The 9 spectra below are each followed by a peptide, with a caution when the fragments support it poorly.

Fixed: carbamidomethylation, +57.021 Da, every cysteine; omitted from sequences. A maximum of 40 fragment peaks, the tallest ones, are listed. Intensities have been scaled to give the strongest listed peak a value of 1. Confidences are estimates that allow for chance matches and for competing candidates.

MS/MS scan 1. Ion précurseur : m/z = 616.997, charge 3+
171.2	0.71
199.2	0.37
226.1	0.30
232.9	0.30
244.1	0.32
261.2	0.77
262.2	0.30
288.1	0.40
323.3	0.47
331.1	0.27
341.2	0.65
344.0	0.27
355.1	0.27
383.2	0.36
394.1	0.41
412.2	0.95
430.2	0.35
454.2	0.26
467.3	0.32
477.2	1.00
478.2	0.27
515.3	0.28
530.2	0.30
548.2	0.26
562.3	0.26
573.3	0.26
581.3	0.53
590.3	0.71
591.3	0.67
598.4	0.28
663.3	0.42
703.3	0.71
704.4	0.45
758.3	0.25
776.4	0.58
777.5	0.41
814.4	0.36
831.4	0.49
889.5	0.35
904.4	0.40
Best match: LFSEALNELQLLSENK isolated at M+1
Assignment confidence: 90%
Fragment ions: 261.2 is y2 or b2, 331.1 is b3-NH3 or b6 2+, 477.2 is y4 or b4, 530.2 is b5-H2O, 548.2 is b5, 573.3 is b10 2+ or y5-NH3, 590.3 is y5, 703.3 is y6, 831.4 is y7, 904.4 is b8

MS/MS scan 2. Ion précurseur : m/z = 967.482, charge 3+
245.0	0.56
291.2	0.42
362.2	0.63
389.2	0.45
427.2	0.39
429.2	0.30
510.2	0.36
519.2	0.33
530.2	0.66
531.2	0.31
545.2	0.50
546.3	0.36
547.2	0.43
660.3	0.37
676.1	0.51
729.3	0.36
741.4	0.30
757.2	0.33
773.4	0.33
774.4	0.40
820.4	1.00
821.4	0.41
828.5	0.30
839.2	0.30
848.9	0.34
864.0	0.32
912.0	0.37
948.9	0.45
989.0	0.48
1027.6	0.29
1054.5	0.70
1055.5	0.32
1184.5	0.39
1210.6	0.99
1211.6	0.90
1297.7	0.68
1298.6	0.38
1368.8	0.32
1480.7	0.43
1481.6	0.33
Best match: N(deam)GFNLLSKPM(ox)LSTPLSESFGSSNIASGK
Assignment confidence: 55%
Also possible: NGFN(deam)LLSKPM(ox)LSTPLSESFGSSNIASGK, probability 10%
Positional isomers that this scan does not fully resolve.
Fragment ions for the first candidate: 291.2 is y3, 362.2 is y4, 429.2 is b8-H2O 2+, 530.2 is b5-NH3, 531.2 is b5-NH3 iso1, 547.2 is b5, 660.3 is b6, 741.4 is y15 2+, 820.4 is y9, 821.4 is y9 iso1, 1054.5 is y11, 1055.5 is y11 iso1, 1368.8 is b27-H2O 2+, 1480.7 is y15, 1481.6 is y15 iso1

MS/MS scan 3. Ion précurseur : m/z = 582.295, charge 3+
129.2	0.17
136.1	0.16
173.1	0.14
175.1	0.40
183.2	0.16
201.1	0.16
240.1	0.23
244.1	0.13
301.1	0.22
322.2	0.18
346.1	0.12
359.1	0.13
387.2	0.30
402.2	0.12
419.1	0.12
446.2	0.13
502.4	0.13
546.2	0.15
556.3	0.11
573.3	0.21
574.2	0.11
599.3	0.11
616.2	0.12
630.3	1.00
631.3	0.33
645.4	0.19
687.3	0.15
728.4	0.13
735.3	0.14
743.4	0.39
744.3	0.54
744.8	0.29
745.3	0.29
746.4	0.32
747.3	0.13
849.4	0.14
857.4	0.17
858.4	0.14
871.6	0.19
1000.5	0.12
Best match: GSLNN(deam)EEEKIGADIVR
Assignment confidence: 60%
Also possible: GSLN(deam)NEEEKIGADIVR, probability 35%
Positional isomers that this scan does not fully resolve.
Fragment ions for the first candidate: 175.1 is y1, 240.1 is b3-H2O, 387.2 is y3, 502.4 is y4, 556.3 is y5-NH3 or y10-H2O 2+, 573.3 is y5, 599.3 is b6-NH3, 616.2 is b6, 630.3 is y6, 631.3 is y6 iso1, 687.3 is y12 2+, 735.3 is y13-H2O 2+, 743.4 is y7, 744.3 is y13 2+, 871.6 is y8, 1000.5 is y9

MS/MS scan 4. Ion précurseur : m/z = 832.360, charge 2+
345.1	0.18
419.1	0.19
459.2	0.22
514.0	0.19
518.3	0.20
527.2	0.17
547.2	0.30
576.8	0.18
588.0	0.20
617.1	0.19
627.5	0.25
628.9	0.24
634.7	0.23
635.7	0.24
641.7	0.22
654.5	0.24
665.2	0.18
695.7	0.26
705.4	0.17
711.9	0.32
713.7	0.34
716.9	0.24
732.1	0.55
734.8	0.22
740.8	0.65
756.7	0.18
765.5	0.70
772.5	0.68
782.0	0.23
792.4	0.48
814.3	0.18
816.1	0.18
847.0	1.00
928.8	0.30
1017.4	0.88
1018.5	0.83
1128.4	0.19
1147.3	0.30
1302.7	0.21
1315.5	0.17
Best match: CGSGGVEPQSETNWR
Assignment confidence: 90%
Fragment ions: 419.1 is b5, 518.3 is b6, 705.4 is y5, 792.4 is y6, 1017.4 is y8, 1128.4 is y9-H2O, 1302.7 is y11

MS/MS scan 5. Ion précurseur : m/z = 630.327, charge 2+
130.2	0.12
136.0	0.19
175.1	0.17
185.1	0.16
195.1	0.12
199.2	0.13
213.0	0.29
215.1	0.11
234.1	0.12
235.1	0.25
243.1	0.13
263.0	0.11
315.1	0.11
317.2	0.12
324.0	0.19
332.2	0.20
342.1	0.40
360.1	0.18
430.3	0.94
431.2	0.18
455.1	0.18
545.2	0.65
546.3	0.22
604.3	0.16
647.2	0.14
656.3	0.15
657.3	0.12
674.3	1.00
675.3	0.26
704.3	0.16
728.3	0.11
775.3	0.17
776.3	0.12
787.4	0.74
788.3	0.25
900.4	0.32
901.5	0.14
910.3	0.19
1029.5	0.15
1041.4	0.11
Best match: ETELIEN(deam)LAAR
Assignment confidence: 98%
Fragment ions: 175.1 is y1, 213.0 is b2-H2O, 317.2 is y3, 332.2 is a3, 342.1 is b3-H2O, 360.1 is b3, 430.3 is y4, 431.2 is y4 iso1, 455.1 is b4-H2O, 545.2 is y5, 546.3 is y5 iso1, 656.3 is y6-H2O, 674.3 is y6, 675.3 is y6 iso1, 787.4 is y7, 788.3 is y7 iso1, 900.4 is y8, 901.5 is y8 iso1, 1029.5 is y9

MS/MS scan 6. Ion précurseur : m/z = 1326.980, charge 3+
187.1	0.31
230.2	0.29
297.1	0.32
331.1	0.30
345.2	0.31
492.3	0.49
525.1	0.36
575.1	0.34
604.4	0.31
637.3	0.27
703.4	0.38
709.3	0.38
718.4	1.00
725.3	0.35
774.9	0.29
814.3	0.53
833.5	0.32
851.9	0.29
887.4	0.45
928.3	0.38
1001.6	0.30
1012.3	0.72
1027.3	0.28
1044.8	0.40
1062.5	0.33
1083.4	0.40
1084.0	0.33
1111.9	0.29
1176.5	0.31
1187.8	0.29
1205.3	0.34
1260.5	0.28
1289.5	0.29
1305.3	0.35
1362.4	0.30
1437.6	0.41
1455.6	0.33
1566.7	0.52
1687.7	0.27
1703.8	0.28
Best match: IPAQM(ox)EQILDSQNSQIEDFAHQFNNTQDLIFIGR isolated at M+2
Assignment confidence: 90%
Fragment ions: 345.2 is y3, 492.3 is y4, 718.4 is y6, 814.3 is b7, 833.5 is y7, 851.9 is y14 2+, 887.4 is y15 2+, 1062.5 is y9, 1083.4 is y18 2+, 1176.5 is y10, 1437.6 is y12

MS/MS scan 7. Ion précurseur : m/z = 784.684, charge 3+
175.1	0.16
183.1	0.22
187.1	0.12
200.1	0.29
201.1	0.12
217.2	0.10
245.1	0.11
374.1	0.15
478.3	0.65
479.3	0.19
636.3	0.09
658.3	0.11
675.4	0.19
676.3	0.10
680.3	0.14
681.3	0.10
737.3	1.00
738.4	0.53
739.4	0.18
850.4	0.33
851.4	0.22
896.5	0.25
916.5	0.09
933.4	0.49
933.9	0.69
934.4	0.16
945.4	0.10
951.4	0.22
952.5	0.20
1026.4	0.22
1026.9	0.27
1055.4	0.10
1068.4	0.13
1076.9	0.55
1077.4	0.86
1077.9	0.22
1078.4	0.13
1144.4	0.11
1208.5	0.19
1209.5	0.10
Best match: AQTGEPFEFDQETLGSDGVFR with a sodium ion in place of a proton (+21.982 Da); the site is not settled
Assignment confidence: 90%
Fragment ions: 175.1 is y1, 183.1 is b2-NH3, 200.1 is b2, 478.3 is y4, 479.3 is y4 iso1, 680.3 is y6, 737.3 is y7, 738.4 is y7 iso1, 850.4 is y8, 851.4 is y8 iso1, 933.9 is y16 2+, 951.4 is y9, 1026.9 is y18 2+, 1068.4 is y19-NH3 2+ or y19-H2O 2+, 1077.4 is y19 2+, 1144.4 is b10, 1208.5 is y11, 1209.5 is y11 iso1

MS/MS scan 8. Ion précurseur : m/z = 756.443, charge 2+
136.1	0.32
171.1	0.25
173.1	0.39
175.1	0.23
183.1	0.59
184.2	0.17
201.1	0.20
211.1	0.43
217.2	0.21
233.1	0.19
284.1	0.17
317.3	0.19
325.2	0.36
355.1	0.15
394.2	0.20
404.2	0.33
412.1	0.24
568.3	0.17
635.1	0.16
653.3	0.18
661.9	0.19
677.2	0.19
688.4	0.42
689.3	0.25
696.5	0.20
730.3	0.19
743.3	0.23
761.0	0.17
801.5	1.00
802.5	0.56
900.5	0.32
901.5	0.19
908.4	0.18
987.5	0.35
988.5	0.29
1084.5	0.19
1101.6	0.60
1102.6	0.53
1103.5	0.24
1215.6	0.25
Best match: TVPLNSVLGNISGIK
Assignment confidence: 99%
Fragment ions: 173.1 is a2, 183.1 is b2-H2O, 201.1 is b2, 317.3 is y3, 394.2 is b4-NH3, 404.2 is y4, 688.4 is y7, 801.5 is y8, 802.5 is y8 iso1, 900.5 is y9, 901.5 is y9 iso1, 987.5 is y10, 1084.5 is y11-NH3, 1101.6 is y11, 1102.6 is y11 iso1

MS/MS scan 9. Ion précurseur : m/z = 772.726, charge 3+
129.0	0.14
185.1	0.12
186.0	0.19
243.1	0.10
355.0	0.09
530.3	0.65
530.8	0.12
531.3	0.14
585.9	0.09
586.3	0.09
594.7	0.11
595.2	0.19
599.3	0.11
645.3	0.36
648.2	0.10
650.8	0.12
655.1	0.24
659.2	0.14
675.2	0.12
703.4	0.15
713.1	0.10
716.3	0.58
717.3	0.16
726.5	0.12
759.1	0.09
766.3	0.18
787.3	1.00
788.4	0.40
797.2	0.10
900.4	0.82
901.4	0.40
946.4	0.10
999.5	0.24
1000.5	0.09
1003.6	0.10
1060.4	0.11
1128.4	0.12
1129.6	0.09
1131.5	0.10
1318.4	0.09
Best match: ANIKFENENQEVIAADGANLR
Assignment confidence: 99%
Fragment ions: 186.0 is b2, 530.3 is y5, 530.8 is b9 2+, 585.9 is b10-H2O 2+, 595.2 is b10 2+, 645.3 is y6, 650.8 is b11-NH3 2+ or b11-H2O 2+, 659.2 is b11 2+, 703.4 is b6, 716.3 is y7, 717.3 is y7 iso1, 787.3 is y8, 788.4 is y8 iso1, 900.4 is y9, 901.4 is y9 iso1, 946.4 is b8, 999.5 is y10, 1000.5 is y10 iso1, 1060.4 is b9, 1128.4 is y11, 1129.6 is y11 iso1

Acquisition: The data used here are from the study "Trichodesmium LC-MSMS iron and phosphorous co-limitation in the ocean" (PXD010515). Source organism: Trichodesmium erythraeum IMS101. Proteins extracted, embedded in polyacrylamide tube gel, reduced, alkylated, trypsin digested, peptides extracted; label-free LC-MS/MS on Orbitrap Fusion. Experimental condition: strain: IMS101. Cleavage enzyme: trypsin. Instrument used: Orbitrap Fusion. Expect fragment mass errors of up to 0.5 m/z.